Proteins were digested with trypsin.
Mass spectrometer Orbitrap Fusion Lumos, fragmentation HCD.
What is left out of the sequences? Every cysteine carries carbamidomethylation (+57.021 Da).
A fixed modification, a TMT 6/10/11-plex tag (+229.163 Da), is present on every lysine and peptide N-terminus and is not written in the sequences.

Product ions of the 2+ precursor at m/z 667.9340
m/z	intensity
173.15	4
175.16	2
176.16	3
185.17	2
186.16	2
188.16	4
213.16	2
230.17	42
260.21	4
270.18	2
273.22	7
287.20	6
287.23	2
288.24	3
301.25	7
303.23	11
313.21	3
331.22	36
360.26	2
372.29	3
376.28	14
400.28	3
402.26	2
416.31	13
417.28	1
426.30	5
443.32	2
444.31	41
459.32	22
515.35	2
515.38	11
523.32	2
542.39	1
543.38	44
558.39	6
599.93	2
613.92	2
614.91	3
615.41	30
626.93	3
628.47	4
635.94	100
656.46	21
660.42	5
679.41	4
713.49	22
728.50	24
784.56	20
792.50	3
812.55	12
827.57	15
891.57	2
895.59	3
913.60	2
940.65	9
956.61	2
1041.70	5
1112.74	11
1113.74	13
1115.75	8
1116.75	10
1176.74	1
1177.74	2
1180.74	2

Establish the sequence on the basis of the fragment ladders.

Given a precursor m/z of 667.9340 and a charge of 2+, the neutral mass equals 1333.853 Da.

In the y series, reading runs from the C-terminus and begins at water plus a proton (19.018):
y1 376.28: +357.26 = K(+229.16)
y2 523.32: +147.04 = M(+15.99)
y(n) 679.41: +156.09 = a gap that could be R, or G + V
y(n) 792.50: +113.09 = L/I
y(n) 891.57: +99.07 = V
Step from the last y ion to MH+: 443.29 = a gap that could be L/I + T, after taking off the terminal +229.16

The b-ion series, read from the N-terminus, with a start of 1.007 (one proton):
b1 331.22: +330.21 = T with the terminal +229.16
b2 444.31: +113.09 = L/I
b3 543.38: +99.07 = V
b4 656.46: +113.08 = L/I
b5 713.49: +57.03 = G
b6 812.55: +99.06 = V
From the last b ion to the whole peptide (MH+ - H2O): 504.30 = a gap that could be K(+229.16) + M(+15.99)

TIVLGVM(+15.99)K is the matched peptide, and its calculated mass is 1333.841 Da. Note that the steps do not separate L from I.

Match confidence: 0.99
Ions assigned: p-CH4SO 2+ at 635.94, b3 at 543.38, cleaved tag at 230.17, b2 at 444.31, b1 at 331.22, y4-CH4SO at 615.41, y5-CH4SO at 728.50, y2-CH4SO at 459.32, b5 at 713.49, b4 at 656.46, a6 at 784.56, y6-CH4SO at 827.57, y1 at 376.28, a2 at 416.31, b6 at 812.55, a1 at 303.23, a3 at 515.38, y7-CH4SO at 940.65, y3-CH4SO at 558.39, b2-H2O at 426.30, y4 at 679.41, a4 at 628.47, y5 at 792.50, b7-CH4SO at 895.59, y2 at 523.32, y6 at 891.57, int(VLG) at 270.18